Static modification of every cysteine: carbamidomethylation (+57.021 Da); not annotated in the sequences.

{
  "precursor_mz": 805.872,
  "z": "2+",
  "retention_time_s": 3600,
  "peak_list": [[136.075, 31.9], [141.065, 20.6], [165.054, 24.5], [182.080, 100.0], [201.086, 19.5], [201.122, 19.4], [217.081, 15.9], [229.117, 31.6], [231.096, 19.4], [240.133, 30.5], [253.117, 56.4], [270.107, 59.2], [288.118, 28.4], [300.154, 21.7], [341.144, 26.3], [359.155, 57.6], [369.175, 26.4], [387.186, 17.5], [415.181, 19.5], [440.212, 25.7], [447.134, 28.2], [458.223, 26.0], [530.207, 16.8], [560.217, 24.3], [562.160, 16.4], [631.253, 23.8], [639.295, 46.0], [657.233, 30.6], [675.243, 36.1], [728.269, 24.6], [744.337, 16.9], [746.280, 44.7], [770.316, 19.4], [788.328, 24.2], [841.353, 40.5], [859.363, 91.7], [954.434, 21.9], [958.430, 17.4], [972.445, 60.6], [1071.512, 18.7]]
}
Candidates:
#1 LDTDDDLAIVGTEAY | very high, 99%
Molecular formula: C69H107N15O29
Matched intensity: 73%
Source protein: S-layer protein (slp, Q6M088)
Residues: 263-277
Measured neutral mass: 1609.729 Da
Cleavage: one end was not made by the enzyme
Order taken from the database: L1-D2, T3-D5, G11-E13
Assigned peaks:
y(1)+: 182.080
b(8)+: 859.363
b(9)+: 972.445
GTE-H2O internal: 270.107
GTEA internal: 359.155
y(2)+: 253.117
y(6)+: 639.295
b(8)-H2O+: 841.353
b(6)+: 675.243
Imm-Y: 136.075
b(2)+: 229.117
b(6)-H2O+: 657.233
GTE internal: 288.118
DTDD internal: 447.134
b(5)+: 560.217
b(7)+: 788.328
b(9)-H2O+: 954.434
DLA internal: 300.154
EA internal: 201.086
DDLA internal: 415.181
TE internal: 231.096
b(7)-H2O+: 770.316
a(2)+: 201.122
b(10)+: 1071.512
VGTE internal: 387.186
DT internal: 217.081

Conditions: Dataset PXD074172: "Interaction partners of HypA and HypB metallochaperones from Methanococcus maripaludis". The sample was sourced from Methanococcus maripaludis. The protease here was trypsin. Tandem mass spectra were obtained on Orbitrap Fusion Lumos.